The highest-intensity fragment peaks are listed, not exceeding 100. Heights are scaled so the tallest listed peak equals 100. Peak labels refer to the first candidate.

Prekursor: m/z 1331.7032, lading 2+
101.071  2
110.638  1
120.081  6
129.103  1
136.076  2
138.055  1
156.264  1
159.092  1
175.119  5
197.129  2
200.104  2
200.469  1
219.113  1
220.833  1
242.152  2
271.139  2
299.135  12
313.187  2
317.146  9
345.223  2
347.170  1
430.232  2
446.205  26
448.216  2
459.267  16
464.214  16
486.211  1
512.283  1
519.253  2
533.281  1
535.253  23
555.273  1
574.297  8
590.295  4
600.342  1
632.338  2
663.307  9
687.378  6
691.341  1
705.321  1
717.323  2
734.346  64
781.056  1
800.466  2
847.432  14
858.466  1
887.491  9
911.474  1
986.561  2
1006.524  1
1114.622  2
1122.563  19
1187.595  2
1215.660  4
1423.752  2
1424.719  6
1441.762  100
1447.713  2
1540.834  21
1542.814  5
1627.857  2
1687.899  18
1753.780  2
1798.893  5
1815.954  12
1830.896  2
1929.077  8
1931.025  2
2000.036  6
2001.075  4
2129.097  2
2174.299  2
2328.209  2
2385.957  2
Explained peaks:
101.071,imm Q
120.081,imm F
175.119,y1
197.129,int(VP)
200.104,int(AQ)
219.113,int(FA)
242.152,int(LQ)
271.139,int(AQA)
299.135,b3-H2O
313.187,int(QAL)
317.146,b3
345.223,y3
347.170,int(FAQ)
446.205,b4-H2O
448.216,int(TFAQ)
459.267,y4
464.214,b4
535.253,b5
555.273,int(PETQV)
574.297,y5
663.307,b6
687.378,y6
717.323,b7-NH3
734.346,b7
800.466,y7
847.432,b8
887.491,y8
986.561,y9
1114.622,y10
1122.563,b10
1215.660,y11
1423.752,y13-H2O
1424.719,y13-NH3
1441.762,y13
1447.713,b13
1540.834,y14
1687.899,y15
1815.954,y16
2328.209,y21-H2O
Candidate sequences:
#1 (carb)-TATFAQALQFVPETQVSLLDNGLR: 99%
Modifications: carbamylation on the N-terminus | Molecular formula: C118H188N32O38 | Calculated mass: 2661.3762 Da | Mass error: +5.9 ppm | Backbone bonds with an ion: 19 of 23 | Protein: Cytochrome b-c1 complex subunit 1, mitochondrial (UQCRC1, P31930) | Protein's organism: Homo sapiens | Neutral mass: 2661.392 Da | Residues the ladder does not order: T1-T3, P12-E13, G22-L23

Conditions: Sample species: Homo sapiens. Sample details: material: cell line; strain: TOV112DR. The spectra were recorded with HCD fragmentation.